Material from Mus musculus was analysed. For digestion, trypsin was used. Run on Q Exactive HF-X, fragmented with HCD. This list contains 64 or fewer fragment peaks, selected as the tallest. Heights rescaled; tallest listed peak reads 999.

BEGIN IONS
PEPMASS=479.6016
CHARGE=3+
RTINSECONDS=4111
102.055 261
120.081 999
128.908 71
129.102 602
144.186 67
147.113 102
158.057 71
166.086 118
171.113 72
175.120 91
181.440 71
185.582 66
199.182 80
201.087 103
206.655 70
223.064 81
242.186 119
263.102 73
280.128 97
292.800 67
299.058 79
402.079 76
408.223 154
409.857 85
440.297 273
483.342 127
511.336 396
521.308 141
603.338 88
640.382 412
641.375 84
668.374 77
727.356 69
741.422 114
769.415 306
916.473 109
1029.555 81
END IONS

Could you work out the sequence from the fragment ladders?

Since the precursor at m/z 479.6016 has charge 3+, its neutral mass is 1435.783 Da.

y ladder (C-terminus first), start = water + proton (19.018):
y1 166.086: +147.068 = F
y2 280.128: +114.042 = N
y3 408.223: +128.095 = K
y4 521.308: +113.085 = L/I
y5 668.374: +147.066 = F
Remaining mass between the last y ion and MH+: 768.42 = residues not identified by this step

Take a proton (1.007) as the start and read the b series from the N-terminus:
b 440.297: +439.290 = residues not identified by this step
b 511.336: +71.039 = A
b 640.382: +129.046 = E
b 769.415: +129.033 = E
b 916.473: +147.058 = F
b 1029.555: +113.082 = L/I
Remaining mass between the last b ion and MH+ - H2O: 389.22 = residues not identified by this step

From these steps alone: [gap 439.290]AEEFLKNF. L is written for L/I.

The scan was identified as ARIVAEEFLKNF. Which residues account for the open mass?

439.290: ARIV, 439.291 by calculation
The whole peptide comes to 1435.782 Da, against 1435.783 measured.

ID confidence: very strong, 99%
Ions assigned:
imm F	120.081
b6	640.382
b5	511.336
b7	769.415
b4	440.297
imm E	102.055
y3	408.223
y4	521.308
a5	483.342
internal-LK	242.186
y1	166.086
a7	741.422
b8	916.473
internal-AE	201.087
y2	280.128
b9	1029.555
y5	668.374
y2-17	263.102
internal-VA	171.113